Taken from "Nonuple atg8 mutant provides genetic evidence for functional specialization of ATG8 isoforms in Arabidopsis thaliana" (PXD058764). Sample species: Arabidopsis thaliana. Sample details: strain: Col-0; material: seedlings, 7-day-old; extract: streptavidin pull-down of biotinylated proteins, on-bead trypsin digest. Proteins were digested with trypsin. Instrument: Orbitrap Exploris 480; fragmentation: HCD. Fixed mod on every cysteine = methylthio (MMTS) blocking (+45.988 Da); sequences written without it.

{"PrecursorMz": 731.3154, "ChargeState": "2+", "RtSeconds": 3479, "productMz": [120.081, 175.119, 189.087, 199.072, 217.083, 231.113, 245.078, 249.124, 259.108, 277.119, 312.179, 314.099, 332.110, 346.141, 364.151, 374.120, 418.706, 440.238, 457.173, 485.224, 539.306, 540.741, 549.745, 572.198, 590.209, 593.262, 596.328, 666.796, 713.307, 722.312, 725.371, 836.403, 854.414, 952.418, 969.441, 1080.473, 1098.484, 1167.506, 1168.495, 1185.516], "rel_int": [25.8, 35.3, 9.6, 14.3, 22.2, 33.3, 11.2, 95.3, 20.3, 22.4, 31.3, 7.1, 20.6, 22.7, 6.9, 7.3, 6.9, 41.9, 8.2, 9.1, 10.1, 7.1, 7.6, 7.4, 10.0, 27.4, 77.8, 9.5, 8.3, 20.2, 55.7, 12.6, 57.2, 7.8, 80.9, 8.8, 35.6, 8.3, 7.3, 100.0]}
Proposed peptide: EFSEDEEGVQHR
Estimated confidence: 99%
Chemical formula: C60H88N18O25
Matched intensity: 94%
Bonds covered: 11 of 11
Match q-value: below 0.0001
Cleavage: one end was not made by the enzyme
Assigned peaks:
120.081,imm F
175.119,y1
189.087,internal SE-28
199.072,internal SE-18
217.083,internal SE
245.078,internal ED
249.124,a2
259.108,b2-18
277.119,b2
312.179,y2
314.099,internal SED-18
332.110,internal SED
346.141,b3-18
364.151,b3
374.120,internal EDE
418.706,y7-18^2+
440.238,y3
485.224,y8^2+
539.306,y4
540.741,y9-18^2+
549.745,y9^2+
590.209,b5-18
593.262,y10^2+
596.328,y5
666.796,y11^2+
722.312,parent-18^2+
725.371,y6
836.403,y7-18
854.414,y7
952.418,y8-17
969.441,y8
1080.473,y9-18
1098.484,y9
1167.506,y10-18
1168.495,y10-17
1185.516,y10